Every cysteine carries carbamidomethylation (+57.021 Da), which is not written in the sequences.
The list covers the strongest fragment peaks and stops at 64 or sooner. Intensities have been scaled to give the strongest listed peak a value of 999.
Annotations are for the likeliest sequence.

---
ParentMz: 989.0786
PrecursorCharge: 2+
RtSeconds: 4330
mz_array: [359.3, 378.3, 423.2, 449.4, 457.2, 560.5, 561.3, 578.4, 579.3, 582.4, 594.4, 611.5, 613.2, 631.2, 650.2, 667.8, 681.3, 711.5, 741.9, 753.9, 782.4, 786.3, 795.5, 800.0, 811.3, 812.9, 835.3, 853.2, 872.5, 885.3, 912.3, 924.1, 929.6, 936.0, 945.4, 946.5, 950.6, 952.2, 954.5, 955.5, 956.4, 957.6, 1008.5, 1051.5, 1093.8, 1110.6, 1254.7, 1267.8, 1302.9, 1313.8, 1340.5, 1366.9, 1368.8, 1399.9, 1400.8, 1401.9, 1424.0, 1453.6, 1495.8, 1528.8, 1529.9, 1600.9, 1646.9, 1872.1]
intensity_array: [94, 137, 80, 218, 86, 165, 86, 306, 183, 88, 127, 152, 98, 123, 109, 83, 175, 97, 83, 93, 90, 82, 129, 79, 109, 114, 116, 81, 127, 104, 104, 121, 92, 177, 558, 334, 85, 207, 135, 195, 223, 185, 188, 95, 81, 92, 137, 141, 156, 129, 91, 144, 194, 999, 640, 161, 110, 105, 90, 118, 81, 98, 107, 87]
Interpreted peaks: 457.2 = y5+, 611.5 = y7+ +GP, 1302.9 = y14+, 1399.9 = y15+ +P, 378.3 = b3+ +[Formyl]-HIV, 449.4 = b4+ +A, 578.4 = b5+ +E, 1267.8 = b12+, 1366.9 = b13+ +V, 1424.0 = b14+ +G, 594.4 = y7-NH3+, 560.5 = b5-H2O+, 1400.8 = y15+ iso1
First choice: [Formyl]-HIVAEPPLLVAVVGPPGVGK
Certainty: 0.40
Next best: anything else 0.60
Measured neutral mass: 1976.143 Da

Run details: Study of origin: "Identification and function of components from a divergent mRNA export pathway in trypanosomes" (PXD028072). The origin of the sample is Trypanosoma cruzi Dm28c. The study looks for protein interactors of the mRNA export factors TcSub2 and TceIF4AIII in Trypanosoma cruzi, to find new parts of the trypanosome mRNA maturation and export machinery. Each bait purification is paired with a wild-type control purification. Sample conditions: strain: Dm28c; treatment: pull-down bait TceIF4AIII. Cleavage enzyme: trypsin. The data come from LTQ Orbitrap XL ETD. The fragment scans are low resolution (about ±0.5 m/z).